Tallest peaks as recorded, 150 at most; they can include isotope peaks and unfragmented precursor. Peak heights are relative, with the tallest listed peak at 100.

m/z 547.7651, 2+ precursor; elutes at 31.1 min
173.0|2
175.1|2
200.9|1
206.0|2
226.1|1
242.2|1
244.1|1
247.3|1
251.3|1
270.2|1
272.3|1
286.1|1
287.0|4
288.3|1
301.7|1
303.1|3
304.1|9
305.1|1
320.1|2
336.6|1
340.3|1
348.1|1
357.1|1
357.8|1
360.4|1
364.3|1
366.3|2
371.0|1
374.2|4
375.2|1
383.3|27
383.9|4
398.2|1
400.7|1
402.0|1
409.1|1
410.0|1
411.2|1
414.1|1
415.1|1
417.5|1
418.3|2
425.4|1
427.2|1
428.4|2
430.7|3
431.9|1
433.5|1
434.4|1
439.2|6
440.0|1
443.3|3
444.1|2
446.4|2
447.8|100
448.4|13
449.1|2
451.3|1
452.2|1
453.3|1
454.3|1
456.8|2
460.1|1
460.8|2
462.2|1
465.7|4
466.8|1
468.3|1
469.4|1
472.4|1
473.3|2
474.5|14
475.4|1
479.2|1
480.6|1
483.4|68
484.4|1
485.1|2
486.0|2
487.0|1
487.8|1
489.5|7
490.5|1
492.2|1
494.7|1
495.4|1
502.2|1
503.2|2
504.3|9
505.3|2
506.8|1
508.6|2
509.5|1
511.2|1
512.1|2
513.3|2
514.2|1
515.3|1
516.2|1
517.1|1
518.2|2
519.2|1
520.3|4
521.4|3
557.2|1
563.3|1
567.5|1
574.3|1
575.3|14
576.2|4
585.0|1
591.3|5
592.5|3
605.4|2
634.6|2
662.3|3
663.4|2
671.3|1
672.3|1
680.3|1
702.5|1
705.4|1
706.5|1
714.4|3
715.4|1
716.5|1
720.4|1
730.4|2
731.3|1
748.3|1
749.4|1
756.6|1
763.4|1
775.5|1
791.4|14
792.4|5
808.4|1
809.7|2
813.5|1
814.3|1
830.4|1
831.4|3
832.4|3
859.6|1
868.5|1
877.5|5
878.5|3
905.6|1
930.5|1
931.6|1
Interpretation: AEYRAAERE [99%]
Mods: none; Intensity explained: 40%; Cleavages seen: 7 of 8; Protein match: Large ribosomal subunit protein uL30B (rpl702, P25457); Position in protein: 60-68; Protein's organism: Schizosaccharomyces pombe; Precursor neutral mass: 1093.516 Da; Order taken from the database: A1-E2
Fragment assignments: y2 (304.1); y6^2 (366.3); y7^2 (447.8); b8^2 (474.5); y4 (504.3); y4 M+1 (505.3); b4 (520.3); y5 (575.3); y5 M+1 (576.2); b5 (591.3); b6 (662.3); y6-NH3 (714.4); y6-NH3 M+1 (715.4); b7 (791.4); b7 M+1 (792.4); y7-NH3 (877.5); y7-NH3 M+1 (878.5)

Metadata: Sample organism: Schizosaccharomyces pombe OY26. Sample details: strain: oy26; material: whole cell lysate; extract: in-gel digest with GluC. Peptides were generated by digestion with Glu-C. Fragmentation by CID; spectra measured on LTQ Orbitrap Elite. MS2 resolution: low (0.5 m/z tolerance).